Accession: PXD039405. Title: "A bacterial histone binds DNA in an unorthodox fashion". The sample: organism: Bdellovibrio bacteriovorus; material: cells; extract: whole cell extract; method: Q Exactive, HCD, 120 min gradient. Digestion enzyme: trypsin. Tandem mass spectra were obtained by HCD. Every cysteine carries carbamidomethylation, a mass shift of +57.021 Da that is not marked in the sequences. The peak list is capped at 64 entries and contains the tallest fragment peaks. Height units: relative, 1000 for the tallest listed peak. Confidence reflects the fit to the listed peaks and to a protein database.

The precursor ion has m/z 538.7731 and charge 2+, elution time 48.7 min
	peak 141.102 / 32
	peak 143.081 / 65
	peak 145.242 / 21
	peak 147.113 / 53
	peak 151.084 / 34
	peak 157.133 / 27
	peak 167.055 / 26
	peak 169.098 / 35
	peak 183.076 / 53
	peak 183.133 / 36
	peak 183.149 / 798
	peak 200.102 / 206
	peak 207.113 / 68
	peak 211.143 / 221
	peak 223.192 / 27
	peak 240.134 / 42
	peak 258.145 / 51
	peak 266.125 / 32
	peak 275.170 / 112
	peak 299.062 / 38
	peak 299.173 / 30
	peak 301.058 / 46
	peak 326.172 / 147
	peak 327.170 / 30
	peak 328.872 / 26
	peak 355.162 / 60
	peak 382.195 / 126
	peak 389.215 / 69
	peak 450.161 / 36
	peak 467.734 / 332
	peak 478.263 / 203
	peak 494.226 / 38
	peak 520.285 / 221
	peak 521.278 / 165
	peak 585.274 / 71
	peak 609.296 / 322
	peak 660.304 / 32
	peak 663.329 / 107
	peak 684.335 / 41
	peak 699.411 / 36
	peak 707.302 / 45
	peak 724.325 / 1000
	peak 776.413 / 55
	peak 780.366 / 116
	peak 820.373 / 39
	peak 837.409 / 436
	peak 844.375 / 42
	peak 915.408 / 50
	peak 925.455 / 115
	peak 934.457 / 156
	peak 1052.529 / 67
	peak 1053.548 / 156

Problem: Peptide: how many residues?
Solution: Residue count: 10.

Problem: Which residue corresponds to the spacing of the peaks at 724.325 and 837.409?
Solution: The spacing of 113.084 matches leucine or isoleucine (L/I), whose residue mass is 113.084.

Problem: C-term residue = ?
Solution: Lysine, symbol K.

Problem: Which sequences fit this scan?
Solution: AAPIDGYNQK
Match confidence: 99%
Could also be: none found

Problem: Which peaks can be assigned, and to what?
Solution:
ion	m/z
y6	724.325
int PI-CO	183.149
y7	837.409
y8^2	467.734
y5	609.296
int PI	211.143
y8	934.457
int PID	326.172
y2	275.170
y3	389.215
b2	143.081
y1	147.113
y2-NH3	258.145
y6-NH3	707.302
b3	240.134
y7-NH3	820.373
int DGYN	450.161
int AP	169.098
int AP-CO	141.102

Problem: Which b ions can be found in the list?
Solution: b2 and b3.

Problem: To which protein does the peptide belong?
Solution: Uncharacterized protein (B9G79_12915, A0A1Z3NA96, Bdellovibrio bacteriovorus), residues 504 to 513.

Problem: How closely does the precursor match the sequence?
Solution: Since the calculated m/z is 538.7722, the error works out to +1.7 ppm.